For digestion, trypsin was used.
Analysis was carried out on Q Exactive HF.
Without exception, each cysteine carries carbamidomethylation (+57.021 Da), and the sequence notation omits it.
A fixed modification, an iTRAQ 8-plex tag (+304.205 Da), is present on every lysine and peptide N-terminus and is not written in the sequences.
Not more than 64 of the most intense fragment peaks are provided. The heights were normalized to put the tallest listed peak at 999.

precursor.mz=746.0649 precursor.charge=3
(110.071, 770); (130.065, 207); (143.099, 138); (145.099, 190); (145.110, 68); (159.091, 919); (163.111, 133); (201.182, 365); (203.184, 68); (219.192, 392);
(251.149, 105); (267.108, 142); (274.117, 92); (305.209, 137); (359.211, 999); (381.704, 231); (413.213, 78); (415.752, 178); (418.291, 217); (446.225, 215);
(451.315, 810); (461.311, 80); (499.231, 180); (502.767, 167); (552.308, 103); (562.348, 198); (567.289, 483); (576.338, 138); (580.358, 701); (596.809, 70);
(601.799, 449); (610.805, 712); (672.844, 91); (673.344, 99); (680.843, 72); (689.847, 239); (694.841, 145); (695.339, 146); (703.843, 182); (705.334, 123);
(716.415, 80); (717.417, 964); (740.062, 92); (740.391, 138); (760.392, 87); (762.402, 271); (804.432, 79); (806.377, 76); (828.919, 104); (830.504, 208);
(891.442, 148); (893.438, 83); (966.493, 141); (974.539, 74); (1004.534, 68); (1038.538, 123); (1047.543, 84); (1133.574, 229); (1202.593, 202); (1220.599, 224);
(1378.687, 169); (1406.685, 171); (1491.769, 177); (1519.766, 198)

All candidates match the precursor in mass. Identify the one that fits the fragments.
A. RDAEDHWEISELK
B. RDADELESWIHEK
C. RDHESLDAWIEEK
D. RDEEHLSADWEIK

Candidate B, RDADELESWIHEK.

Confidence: firm, 99%
Peaks accounted for:
110.071: H immonium
159.091: W immonium
251.149: IH internal
267.108: HE internal
274.117: SW internal
359.211: y_3^2+
381.704: b_4^2+
415.752: y_4^2+
446.225: b_5^2+
451.315: y_1
461.311: b_1
502.767: b_6^2+
552.308: y_6^2+
562.348: y_2-H2O
567.289: b_7^2+
576.338: b_2
580.358: y_2
601.799: b_8-H2O^2+
610.805: b_8^2+
694.841: b_9-H2O^2+
695.339: b_9-NH3^2+
703.843: b_9^2+
717.417: y_3
740.062: precursor-H2O^3+
740.391: precursor-NH3^3+
760.392: b_10^2+
762.402: b_4
828.919: b_11^2+
830.504: y_4
891.442: b_5
893.438: b_12^2+
1004.534: b_6
1133.574: b_7
1202.593: b_8-H2O
1220.599: b_8
1378.687: a_9
1406.685: b_9
1491.769: a_10
1519.766: b_10